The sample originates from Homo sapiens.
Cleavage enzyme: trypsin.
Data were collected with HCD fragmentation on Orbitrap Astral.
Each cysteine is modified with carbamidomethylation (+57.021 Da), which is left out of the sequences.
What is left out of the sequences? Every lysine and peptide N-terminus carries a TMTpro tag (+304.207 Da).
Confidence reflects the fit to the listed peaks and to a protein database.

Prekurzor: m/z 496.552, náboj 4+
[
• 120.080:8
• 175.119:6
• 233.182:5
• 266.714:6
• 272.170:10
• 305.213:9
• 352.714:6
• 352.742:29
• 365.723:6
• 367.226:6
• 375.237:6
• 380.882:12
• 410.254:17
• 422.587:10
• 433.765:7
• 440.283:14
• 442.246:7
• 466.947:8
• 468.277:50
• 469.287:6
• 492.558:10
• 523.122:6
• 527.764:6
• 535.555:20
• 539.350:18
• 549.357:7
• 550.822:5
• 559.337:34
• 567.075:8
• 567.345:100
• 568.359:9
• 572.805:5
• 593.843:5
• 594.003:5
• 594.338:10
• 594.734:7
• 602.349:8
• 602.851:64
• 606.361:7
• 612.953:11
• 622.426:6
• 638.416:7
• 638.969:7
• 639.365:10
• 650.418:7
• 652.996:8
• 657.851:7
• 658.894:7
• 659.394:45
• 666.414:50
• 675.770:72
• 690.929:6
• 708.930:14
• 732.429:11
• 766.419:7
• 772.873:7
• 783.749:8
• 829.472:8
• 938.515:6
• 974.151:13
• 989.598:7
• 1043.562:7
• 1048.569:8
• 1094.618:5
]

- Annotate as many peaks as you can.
  175.119 y1 +R
272.170 y2 +P
352.742 y3++ +K
410.254 y4++ +D
989.598 y6 +GL
559.337 y7++ +Q
602.851 y8++ +S
659.394 y9++ +I
708.930 y10++ +V
468.277 b1 +Y
567.345 b2 +V
666.414 b3 +V
550.822 y7-NH3++
593.843 y8-H2O++
594.338 y8-NH3++
440.283 a1
539.350 a2
638.416 a3
305.213 whole tag

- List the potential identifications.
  {"YVVISQGLDKPR": "99%"}

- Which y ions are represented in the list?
  y1, y2, y3, y4, y6, y7, y8, y9 and y10.

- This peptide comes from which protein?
  Prolow-density lipoprotein receptor-related protein 1 (LRP1, Q07954), residues 2000 to 2011.

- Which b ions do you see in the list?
  b1, b2 and b3.

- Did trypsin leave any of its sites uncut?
  No.